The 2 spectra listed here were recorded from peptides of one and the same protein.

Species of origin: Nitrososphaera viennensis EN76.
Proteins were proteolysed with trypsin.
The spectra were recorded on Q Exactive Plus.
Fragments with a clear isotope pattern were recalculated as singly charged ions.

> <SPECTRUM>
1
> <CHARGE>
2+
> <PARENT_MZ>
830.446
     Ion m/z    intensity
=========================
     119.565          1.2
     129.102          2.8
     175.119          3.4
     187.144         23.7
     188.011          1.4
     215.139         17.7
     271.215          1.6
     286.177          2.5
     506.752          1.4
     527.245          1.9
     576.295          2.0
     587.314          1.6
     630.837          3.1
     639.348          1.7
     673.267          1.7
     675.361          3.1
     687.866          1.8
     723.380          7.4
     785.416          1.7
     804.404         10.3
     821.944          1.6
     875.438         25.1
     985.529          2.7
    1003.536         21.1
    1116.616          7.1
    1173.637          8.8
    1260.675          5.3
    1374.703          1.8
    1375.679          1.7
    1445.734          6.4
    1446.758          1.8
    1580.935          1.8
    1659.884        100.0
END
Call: TIANSGLKAEVC[Carbamidomethyl]GLAR
Probability: 99%
Fragment ions: 175.119 y1; 187.144 a2; 215.139 b2; 286.177 b3; 527.245 b6-NH3; 576.295 y5; 587.314 y11^2; 630.837 y12^2; 639.348 b7-H2O; 675.361 y6; 687.866 y13^2; 723.380 y14^2; 804.404 y7; 821.944 p-NH3^2; 875.438 y8; 985.529 b10; 1003.536 y9; 1116.616 y10; 1173.637 y11; 1260.675 y12; 1374.703 y13; 1445.734 y14; 1659.884 p

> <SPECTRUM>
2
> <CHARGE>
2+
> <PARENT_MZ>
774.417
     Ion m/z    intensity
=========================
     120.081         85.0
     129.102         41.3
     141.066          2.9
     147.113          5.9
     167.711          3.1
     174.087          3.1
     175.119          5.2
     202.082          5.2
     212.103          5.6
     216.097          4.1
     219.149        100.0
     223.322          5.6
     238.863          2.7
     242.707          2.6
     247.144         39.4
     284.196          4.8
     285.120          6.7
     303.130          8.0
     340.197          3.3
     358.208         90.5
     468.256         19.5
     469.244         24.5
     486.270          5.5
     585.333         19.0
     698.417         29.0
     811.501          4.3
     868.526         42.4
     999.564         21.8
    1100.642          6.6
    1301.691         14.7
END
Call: FVSNTMGIIVQPNK
Probability: 99%
Fragment ions: 120.081 imm F; 129.102 y1-H2O; 147.113 y1; 174.087 int. SN-CO; 202.082 int. SN; 212.103 int. PN; 216.097 int. NT; 219.149 a2; 247.144 b2; 284.196 int. GII; 285.120 int. SNT-H2O; 303.130 int. SNT; 340.197 y3-H2O; 358.208 y3; 468.256 y4-H2O; 469.244 y4-NH3; 486.270 y4; 585.333 y5; 698.417 y6; 811.501 y7; 868.526 y8; 999.564 y9; 1301.691 y12

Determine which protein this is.
2-isopropylmalate synthase (leuA, A0A060HHN8).

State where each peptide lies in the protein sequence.
TIANSGLKAEVCGLAR (61-76), FVSNTMGIIVQPNK (262-275).

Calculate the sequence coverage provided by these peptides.
30 of 502 residues, which is 6%.